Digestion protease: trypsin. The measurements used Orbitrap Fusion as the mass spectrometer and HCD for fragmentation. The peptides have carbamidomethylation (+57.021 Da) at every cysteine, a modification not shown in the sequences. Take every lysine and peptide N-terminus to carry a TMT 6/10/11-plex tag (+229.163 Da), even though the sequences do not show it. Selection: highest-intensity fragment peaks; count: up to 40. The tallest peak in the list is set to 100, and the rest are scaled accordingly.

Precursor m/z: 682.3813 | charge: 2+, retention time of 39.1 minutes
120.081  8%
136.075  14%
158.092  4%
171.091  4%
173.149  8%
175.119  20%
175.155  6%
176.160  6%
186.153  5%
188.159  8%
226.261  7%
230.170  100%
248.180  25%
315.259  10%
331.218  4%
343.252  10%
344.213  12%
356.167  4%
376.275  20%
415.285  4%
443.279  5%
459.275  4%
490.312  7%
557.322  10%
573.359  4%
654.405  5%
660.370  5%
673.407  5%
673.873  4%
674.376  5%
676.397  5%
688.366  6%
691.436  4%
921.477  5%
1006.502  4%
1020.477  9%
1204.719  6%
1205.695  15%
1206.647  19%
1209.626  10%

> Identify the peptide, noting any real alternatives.
NVNMWNK (99%)

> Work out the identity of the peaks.
230.170 (cleaved tag), 376.275 (y(1)), 344.213 (b(1)), 557.322 (b(3)), 490.312 (y(2)), 688.366 (b(4)), 921.477 (y(5)), 676.397 (y(3)), 674.376 (precursor-NH3(2+) isotope), 443.279 (b(2)), 660.370 (a(4)), 673.873 (precursor-NH3(2+)), 415.285 (a(2))

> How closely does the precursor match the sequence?
The calculated m/z equals 682.3815; accordingly, the error equals -0.2 ppm.

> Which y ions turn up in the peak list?
y1, y2, y3 and y5.

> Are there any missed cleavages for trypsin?
No site was missed.